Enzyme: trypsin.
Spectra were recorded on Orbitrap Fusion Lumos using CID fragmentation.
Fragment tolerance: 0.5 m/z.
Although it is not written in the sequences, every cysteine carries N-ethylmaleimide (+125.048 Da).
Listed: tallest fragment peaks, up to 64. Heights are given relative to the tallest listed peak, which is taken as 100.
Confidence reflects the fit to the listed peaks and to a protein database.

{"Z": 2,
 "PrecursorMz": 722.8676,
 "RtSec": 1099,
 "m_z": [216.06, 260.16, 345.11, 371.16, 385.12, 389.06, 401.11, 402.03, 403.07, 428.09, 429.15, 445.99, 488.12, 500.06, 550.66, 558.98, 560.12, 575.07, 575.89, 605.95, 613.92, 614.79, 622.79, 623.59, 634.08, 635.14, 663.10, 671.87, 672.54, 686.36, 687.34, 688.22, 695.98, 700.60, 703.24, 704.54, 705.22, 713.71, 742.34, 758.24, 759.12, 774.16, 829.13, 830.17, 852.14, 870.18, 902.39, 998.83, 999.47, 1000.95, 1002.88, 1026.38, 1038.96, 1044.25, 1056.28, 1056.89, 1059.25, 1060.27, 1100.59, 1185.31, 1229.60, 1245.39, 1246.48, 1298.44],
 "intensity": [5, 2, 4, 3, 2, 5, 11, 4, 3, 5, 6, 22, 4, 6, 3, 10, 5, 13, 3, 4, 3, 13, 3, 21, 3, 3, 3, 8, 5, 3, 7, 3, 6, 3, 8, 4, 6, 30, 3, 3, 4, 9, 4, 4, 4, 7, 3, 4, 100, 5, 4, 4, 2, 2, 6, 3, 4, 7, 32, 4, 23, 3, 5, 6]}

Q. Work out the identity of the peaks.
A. y9 999.47 | y10 1100.59 | parent-H2O^2 713.71 | y11 1229.60 | b4 445.99 | y5 575.07 | y7 774.16 | y6 703.24 | b8 870.18 | b12 1298.44 | b10 1056.28 | b4-NH3 429.15 | b4-H2O 428.09 | y3 389.06 | b2 216.06 | b3 345.11 | b11 1185.31 | b8-H2O 852.14 | y4 488.12 | y5 iso1 575.89 | y10^2 550.66 | b7 742.34 | y8 902.39 | y2 260.16

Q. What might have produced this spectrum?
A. SQETPQAQSVELK
Match probability: 99%
Lower-ranked matches: -

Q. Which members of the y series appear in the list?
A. y2, y3, y4, y5, y6, y7, y8, y9, y10 and y11.

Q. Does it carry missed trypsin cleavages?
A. No, none.

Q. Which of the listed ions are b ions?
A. b2, b3, b4, b7, b8, b10, b11 and b12.

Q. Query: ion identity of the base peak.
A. The m/z 999.47 peak is y9, meaning the last 9 residues (PQAQSVELK), charge 1+.